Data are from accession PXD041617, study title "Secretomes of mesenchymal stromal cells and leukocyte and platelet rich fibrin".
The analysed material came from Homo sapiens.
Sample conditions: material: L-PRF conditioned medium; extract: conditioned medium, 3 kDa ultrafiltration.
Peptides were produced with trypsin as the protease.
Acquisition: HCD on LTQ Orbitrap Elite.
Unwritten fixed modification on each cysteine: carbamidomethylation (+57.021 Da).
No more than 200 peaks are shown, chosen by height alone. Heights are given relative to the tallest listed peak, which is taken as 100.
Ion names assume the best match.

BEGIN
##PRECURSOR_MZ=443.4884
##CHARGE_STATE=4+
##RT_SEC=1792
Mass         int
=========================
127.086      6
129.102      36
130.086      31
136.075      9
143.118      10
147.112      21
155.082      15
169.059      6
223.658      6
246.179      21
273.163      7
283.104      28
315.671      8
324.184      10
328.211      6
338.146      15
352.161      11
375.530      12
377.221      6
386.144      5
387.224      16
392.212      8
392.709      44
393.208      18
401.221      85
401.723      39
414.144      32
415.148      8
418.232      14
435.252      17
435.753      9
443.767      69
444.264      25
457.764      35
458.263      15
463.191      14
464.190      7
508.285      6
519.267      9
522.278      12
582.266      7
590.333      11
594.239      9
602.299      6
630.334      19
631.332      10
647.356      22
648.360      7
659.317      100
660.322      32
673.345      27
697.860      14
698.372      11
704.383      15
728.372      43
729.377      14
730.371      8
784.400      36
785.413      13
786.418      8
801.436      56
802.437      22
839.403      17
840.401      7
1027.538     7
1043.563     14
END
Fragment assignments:
ion	m/z
y1 +K	147.11
y2 +V	246.18
y3 +M	377.22
y7	728.37
b5	590.33
b6 +G	647.36
b6++	324.18
b8 +PG	801.44
b8++	401.22
b9++ +I	457.76
b10 +E	1043.56
b10++	522.28
b14++	697.86
y1-H2O	129.10
y1-NH3	130.09
y8-H2O	839.40
b6-NH3	630.33
b6-NH3++	315.67
b8-NH3	784.40
b8-H2O++	392.21
b8-NH3++	392.71
int GP-CO	127.09
int GP	155.08
int PT[Dehydrated]GN	352.16
int PT[Dehydrated]GNMV	582.27
immonium Y	136.08
b8-NH3++ isotope	393.21
b8++ isotope	401.72
b9++ isotope	458.26
b6-NH3 isotope	631.33
b6 isotope	648.36
y7 isotope	729.38
b8 isotope	802.44
y8-H2O isotope	840.40
Candidate sequences:
* KARAYGPGIEPT[Dehydrated]GNMVK (confidence 0.85)
Calculated monoisotopic mass: 1769.9247 Da
Error: -0.1 ppm
Explained intensity: 57%
Bonds covered: 8 of 16
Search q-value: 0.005
Protein's organism: Homo sapiens
Measured neutral mass: 1769.924 Da
Stretches of unproven order: K1-Y5, P7-G8, P11-N14